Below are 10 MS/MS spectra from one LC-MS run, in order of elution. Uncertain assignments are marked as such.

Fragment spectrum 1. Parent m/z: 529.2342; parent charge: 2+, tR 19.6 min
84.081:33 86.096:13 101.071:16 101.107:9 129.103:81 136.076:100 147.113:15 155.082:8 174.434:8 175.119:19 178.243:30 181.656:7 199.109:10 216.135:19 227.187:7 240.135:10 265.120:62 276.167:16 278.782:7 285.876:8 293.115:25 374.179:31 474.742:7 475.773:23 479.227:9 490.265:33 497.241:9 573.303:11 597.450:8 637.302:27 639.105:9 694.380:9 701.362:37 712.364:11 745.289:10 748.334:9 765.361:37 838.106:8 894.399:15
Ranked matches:
1) YEQM(+15.99)AE(+14.02)TR (prob. 90%)
Modified residues: oxidation on M4 and methylation on E6
Molecular formula: C43H68N12O17S
Theoretical neutral mass: 1056.4546 Da
Measured neutral mass: 1056.454 Da
Residues the ladder does not order: A5-E6
Peak labels: 175.119 y1 +R, 276.167 y2 +T, 490.265 y4 +AE(+14.02), 637.302 y5 +M(+15.99), 765.361 y6 +Q, 894.399 y7 +E, 293.115 b2 +YE, 573.303 y5-CH4SO, 701.362 y6-CH4SO, 748.334 y6-NH3, 374.179 y6-H2O++, 265.120 a2, 497.241 parent-CH4SO++, 101.071 Q immonium, 136.076 Y immonium

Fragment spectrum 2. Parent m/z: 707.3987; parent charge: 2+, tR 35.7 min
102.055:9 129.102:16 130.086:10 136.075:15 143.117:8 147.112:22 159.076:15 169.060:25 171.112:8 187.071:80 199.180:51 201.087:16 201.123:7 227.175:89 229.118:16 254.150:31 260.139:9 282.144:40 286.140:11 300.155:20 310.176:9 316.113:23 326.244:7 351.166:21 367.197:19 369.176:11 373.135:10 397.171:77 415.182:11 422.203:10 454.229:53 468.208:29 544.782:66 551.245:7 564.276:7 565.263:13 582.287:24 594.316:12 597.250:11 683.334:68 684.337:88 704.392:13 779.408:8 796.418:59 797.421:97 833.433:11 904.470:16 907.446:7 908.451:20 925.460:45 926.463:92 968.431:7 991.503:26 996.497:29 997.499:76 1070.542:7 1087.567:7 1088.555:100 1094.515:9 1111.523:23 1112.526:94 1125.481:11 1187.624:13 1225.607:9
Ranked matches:
1) LLVPSAQ(+0.98)GQTLASK (prob. 50%)
2) LIVPSAQ(+0.98)GQTLASK (prob. 50%)
These differ only by I and L, which have the same mass.
Measured neutral mass: 1412.783 Da
Peak labels (best match): 147.112 y1 +K, 704.392 y7, 833.433 y8 +Q(+0.98), 904.470 y9 +A, 991.503 y10 +S, 1088.555 y11 +P, 544.782 y11++, 1187.624 y12 +V, 594.316 y12++, 227.175 b2 +LL, 326.244 b3 +V, 129.102 y1-H2O, 130.086 y1-NH3, 1070.542 y11-H2O, 199.180 a2

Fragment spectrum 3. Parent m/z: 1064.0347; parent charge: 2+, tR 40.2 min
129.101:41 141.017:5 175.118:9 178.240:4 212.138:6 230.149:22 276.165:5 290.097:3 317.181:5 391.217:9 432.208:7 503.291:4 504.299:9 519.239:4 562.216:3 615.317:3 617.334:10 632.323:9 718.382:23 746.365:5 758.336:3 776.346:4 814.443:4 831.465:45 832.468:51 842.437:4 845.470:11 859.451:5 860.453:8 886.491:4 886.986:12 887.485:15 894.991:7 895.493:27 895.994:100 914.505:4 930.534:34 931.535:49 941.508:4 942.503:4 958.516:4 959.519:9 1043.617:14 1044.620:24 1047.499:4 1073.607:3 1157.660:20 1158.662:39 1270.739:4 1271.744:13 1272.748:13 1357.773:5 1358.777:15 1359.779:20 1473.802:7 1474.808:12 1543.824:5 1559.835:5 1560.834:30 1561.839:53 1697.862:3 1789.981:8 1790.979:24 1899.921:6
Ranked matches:
1) KDASFSAYTAGLQ(+0.98)IAAQVER (prob. 20%)
2) KDASFSAYTAGLQIAAQ(+0.98)VER (prob. 15%)
3) KDASFSAYTAGLQIAAQVER with an M+1 precursor (prob. 10%)
4) something unlisted (prob. 55%)
Deamidation and a 13C precursor both add about 1 Da.
Measured neutral mass: 2126.055 Da
Peak labels (best match): 175.118 y1 +R

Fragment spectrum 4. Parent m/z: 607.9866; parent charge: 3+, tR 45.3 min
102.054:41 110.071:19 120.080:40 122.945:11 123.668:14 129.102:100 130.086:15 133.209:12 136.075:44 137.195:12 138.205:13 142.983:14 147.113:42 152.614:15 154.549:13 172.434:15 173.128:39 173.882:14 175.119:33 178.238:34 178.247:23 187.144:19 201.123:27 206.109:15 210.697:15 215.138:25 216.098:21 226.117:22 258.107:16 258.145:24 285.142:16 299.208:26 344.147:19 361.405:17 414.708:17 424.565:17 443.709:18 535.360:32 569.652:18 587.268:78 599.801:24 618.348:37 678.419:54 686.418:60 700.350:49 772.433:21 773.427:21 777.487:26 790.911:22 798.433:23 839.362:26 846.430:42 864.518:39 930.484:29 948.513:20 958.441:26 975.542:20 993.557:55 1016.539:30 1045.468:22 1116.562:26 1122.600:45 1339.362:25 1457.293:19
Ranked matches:
1) DKDDIIEESVE(+14.02)FLKK (prob. 90%)
Modified residues: methylation on E11
Molecular formula: C81H132N18O29
Theoretical neutral mass: 1820.9408 Da
Measured neutral mass: 1820.938 Da
Residues the ladder does not order: D1-I5, F12-K14
Peak labels: 147.113 y1 +K, 535.360 y4 +FLK, 678.419 y5 +E(+14.02), 777.487 y6 +V, 864.518 y7 +S, 993.557 y8 +E, 1122.600 y9 +E, 618.348 y10++ +I, 587.268 b5, 700.350 b6 +I, 958.441 b8 +EE, 1045.468 b9 +S, 129.102 y1-H2O, 130.086 y1-NH3, 975.542 y8-H2O, 226.117 b2-H2O, 344.147 int DDI, 102.054 E immonium, 120.080 F immonium

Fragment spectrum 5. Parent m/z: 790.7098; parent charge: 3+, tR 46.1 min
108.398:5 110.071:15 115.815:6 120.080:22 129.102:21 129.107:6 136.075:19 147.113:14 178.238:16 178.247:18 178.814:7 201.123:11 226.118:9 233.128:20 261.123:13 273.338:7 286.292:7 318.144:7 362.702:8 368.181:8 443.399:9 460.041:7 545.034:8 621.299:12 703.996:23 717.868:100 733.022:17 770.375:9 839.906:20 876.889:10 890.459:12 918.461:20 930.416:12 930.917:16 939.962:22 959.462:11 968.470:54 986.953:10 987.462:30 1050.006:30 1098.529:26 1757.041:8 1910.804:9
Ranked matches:
1) SSPYGTVEDPFRPAELC(+71.04)FGAR (prob. 30%)
2) something unlisted (prob. 70%)
Measured neutral mass: 2369.108 Da
Peak labels: 717.868 y12++, 839.906 y14++ +ED, 939.962 y16++ +TV, 968.470 y17++ +G, 1050.006 y18++ +Y, 1098.529 y19++ +P, 959.462 y17-H2O++, 201.123 int TV, 233.128 int PY-CO, 261.123 int PY, 318.144 int PYG, 120.080 F immonium, 136.075 Y immonium

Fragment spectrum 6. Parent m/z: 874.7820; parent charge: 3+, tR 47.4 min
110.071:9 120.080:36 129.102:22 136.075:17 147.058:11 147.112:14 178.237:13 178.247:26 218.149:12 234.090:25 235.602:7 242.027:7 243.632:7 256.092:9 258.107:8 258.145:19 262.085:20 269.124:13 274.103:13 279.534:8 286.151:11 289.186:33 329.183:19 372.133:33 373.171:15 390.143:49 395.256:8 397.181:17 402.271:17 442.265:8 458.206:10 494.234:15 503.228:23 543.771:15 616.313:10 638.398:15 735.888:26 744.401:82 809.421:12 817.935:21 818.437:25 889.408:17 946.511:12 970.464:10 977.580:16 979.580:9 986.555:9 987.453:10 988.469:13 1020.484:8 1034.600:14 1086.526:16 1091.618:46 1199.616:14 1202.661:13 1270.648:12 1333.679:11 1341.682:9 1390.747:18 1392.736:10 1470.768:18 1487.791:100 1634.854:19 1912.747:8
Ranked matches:
1) (+43.01)-MSQLLDSAVFPGNQGGPLEHVIAAK (prob. 75%)
2) something unlisted (prob. 25%)
Measured neutral mass: 2621.324 Da
Peak labels: 147.112 y1 +K, 218.149 y2 +A, 289.186 y3 +A, 402.271 y4 +I, 638.398 y6 +HV, 977.580 y9 +PLE, 1034.600 y10 +G, 1091.618 y11 +G, 1390.747 y14 +GNQ, 1487.791 y15 +P, 744.401 y15++, 1634.854 y16 +F, 817.935 y16++, 946.511 y19++ +SAV, 262.085 b2 +(+43.01)-MS, 390.143 b3 +Q, 503.228 b4 +L, 616.313 b5 +L, 889.408 b8 +DSA, 988.469 b9 +V, 129.102 y1-H2O, 1202.661 y12-NH3, 1470.768 y15-NH3, 735.888 y15-NH3++, 809.421 y16-NH3++, 372.133 b3-H2O, 970.464 b9-H2O, 147.058 a1, 234.090 a2, 256.092 int DSA-H2O, 258.145 int SAV, 269.124 int PGN, 274.103 int DSA, 329.183 int SQL, 373.171 int DSAV, 397.181 int PGNQ, 442.265 int SQLL, 110.071 H immonium, 120.080 F immonium, 818.437 y16++ isotope

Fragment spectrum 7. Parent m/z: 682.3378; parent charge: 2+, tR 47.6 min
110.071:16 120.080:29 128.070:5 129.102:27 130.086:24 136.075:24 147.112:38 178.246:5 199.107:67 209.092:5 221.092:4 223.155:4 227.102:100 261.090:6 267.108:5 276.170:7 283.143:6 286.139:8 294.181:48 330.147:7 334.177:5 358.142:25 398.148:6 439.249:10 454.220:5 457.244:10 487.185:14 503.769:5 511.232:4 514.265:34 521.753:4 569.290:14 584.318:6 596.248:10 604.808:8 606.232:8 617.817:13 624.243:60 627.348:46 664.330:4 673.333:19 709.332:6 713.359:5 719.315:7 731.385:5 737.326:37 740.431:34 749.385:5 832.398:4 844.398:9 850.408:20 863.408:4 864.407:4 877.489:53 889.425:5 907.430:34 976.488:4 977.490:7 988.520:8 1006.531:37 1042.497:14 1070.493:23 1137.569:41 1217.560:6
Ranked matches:
1) (+26.02)-EAMEHILGYFK (prob. 85%)
2) something unlisted (prob. 15%)
Modified residues: an acetaldehyde adduct on the N-terminus
Theoretical neutral mass: 1362.6642 Da
Measured neutral mass: 1362.661 Da
Residues the ladder does not order: none
Peak labels: 147.112 y1 +K, 294.181 y2 +F, 457.244 y3 +Y, 514.265 y4 +G, 627.348 y5 +L, 740.431 y6 +I, 877.489 y7 +H, 439.249 y7++, 1006.531 y8 +E, 503.769 y8++, 1137.569 y9 +M, 569.290 y9++, 604.808 y10++ +A, 227.102 b2 +(+26.02)-EA, 358.142 b3 +M, 487.185 b4 +E, 624.243 b5 +H, 737.326 b6 +I, 850.408 b7 +L, 907.430 b8 +G, 454.220 b8++, 1070.493 b9 +Y, 1217.560 b10 +F, 129.102 y1-H2O, 130.086 y1-NH3, 276.170 y2-H2O, 988.520 y8-H2O, 209.092 b2-H2O, 606.232 b5-H2O, 719.315 b6-H2O, 832.398 b7-H2O, 889.425 b8-H2O, 128.070 a1, 199.107 a2, 330.147 a3, 596.248 a5, 709.332 a6, 1042.497 a9, 673.333 parent-H2O++, 221.092 int GY, 261.090 int ME, 267.108 int EH, 334.177 int LGY, 398.148 int MEH, 511.232 int MEHI, 110.071 H immonium, 120.080 F immonium, 136.075 Y immonium

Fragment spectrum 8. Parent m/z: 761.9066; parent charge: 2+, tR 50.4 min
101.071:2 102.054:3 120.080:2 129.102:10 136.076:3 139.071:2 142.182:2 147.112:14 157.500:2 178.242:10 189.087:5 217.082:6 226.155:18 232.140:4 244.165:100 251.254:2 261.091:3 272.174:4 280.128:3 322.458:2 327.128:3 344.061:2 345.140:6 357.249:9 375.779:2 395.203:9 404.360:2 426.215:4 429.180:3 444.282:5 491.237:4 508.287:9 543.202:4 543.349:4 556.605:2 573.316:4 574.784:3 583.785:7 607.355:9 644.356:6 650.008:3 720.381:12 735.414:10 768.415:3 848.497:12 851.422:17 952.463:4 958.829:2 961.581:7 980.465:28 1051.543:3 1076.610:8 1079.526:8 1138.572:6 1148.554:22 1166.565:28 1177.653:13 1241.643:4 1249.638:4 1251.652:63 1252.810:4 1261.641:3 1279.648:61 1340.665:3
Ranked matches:
1) (+26.02)-RYNLFMEVSLPK (prob. 45%)
2) something unlisted (prob. 55%)
Measured neutral mass: 1521.799 Da
Peak labels: 147.112 y1 +K, 244.165 y2 +P, 357.249 y3 +L, 444.282 y4 +S, 543.349 y5 +V, 573.316 b4, 720.381 b5 +F, 851.422 b6 +M, 426.215 b6++, 980.465 b7 +E, 1079.526 b8 +V, 1166.565 b9 +S, 583.785 b9++, 1279.648 b10 +L, 129.102 y1-H2O, 226.155 y2-H2O, 1148.554 b9-H2O, 574.784 b9-H2O++, 1261.641 b10-H2O, 952.463 a7, 1051.543 a8, 1138.572 a9, 1251.652 a10, 261.091 int ME, 102.054 E immonium, 120.080 F immonium, 136.076 Y immonium

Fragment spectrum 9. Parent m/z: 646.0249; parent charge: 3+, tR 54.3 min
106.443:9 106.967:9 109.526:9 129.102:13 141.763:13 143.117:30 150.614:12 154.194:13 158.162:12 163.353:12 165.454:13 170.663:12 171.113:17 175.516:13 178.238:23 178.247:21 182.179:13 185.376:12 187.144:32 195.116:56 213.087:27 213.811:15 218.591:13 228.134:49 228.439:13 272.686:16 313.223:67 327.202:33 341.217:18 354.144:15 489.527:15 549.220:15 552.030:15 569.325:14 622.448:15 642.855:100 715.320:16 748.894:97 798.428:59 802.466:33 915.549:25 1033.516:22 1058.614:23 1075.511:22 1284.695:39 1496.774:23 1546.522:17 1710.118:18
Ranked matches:
1) LGGIVPDPEE(+14.02)IVEALKDK (prob. 35%)
2) something unlisted (prob. 65%)
Measured neutral mass: 1935.053 Da
Peak labels: 802.466 y7, 915.549 y8 +I, 1058.614 y9 +E(+14.02), 1284.695 y11 +PE, 642.855 y11++, 1496.774 y13 +PD, 748.894 y13++, 798.428 y14++ +V, 171.113 b2 +LG, 228.134 b3 +G, 341.217 b4 +I, 129.102 y1-H2O, 143.117 a2, 313.223 a4, 213.087 int PD, 327.202 int GGIV

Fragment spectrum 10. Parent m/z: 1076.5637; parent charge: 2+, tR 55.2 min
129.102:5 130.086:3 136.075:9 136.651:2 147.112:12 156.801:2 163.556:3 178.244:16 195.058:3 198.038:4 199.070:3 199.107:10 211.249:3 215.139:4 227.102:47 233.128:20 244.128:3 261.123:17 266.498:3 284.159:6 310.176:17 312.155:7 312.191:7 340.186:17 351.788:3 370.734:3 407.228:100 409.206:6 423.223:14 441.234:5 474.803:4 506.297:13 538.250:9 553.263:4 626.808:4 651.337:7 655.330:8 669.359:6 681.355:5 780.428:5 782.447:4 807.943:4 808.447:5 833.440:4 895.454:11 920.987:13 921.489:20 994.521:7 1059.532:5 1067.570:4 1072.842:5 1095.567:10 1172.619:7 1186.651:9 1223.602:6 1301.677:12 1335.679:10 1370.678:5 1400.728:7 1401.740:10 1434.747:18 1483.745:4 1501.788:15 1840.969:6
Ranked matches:
1) TD(-18.01)LPEITVDKEFLYVPYK (prob. 60%)
2) T(-18.01)DLPEITVDKEFLYVPYK (prob. 30%)
The fragments leave the site open.
Measured neutral mass: 2151.113 Da
Peak labels (best match): 147.112 y1 +K, 310.176 y2 +Y, 407.228 y3 +P, 506.297 y4 +V, 669.359 y5 +Y, 782.447 y6 +L, 1186.651 y9 +KEF, 1301.677 y10 +D, 1400.728 y11 +V, 1501.788 y12 +T, 807.943 y13++ +I, 1840.969 y15 +PE, 920.987 y15++, 199.070 b2 +TD(-18.01), 312.155 b3 +L, 409.206 b4 +P, 538.250 b5 +E, 651.337 b6 +I, 1223.602 b11, 1370.678 b12 +F, 1483.745 b13 +L, 129.102 y1-H2O, 130.086 y1-NH3, 833.440 b8-H2O, 284.159 a3, 1067.570 parent-H2O++, 199.107 int PE-CO, 215.139 int IT, 227.102 int PE, 233.128 int PY-CO, 244.128 int DK, 261.123 int PY, 340.186 int LPE, 441.234 int PEIT, 553.263 int EFLY, 655.330 int PEITVD, 136.075 Y immonium, 808.447 y13++ isotope, 921.489 y15++ isotope, 1401.740 y11 isotope

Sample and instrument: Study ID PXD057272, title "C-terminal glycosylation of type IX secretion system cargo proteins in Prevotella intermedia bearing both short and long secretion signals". The specimen is from Prevotella intermedia ATCC 25611 = DSM 20706. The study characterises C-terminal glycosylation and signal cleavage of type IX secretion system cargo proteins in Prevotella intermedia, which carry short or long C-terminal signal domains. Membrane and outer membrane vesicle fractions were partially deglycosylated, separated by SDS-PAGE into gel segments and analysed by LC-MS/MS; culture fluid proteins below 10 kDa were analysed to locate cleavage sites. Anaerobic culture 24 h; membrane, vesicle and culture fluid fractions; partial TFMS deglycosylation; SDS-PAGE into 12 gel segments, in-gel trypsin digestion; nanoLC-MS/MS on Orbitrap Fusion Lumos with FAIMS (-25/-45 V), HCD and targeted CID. The protease used was trypsin. Measured on Orbitrap Fusion Lumos (HCD).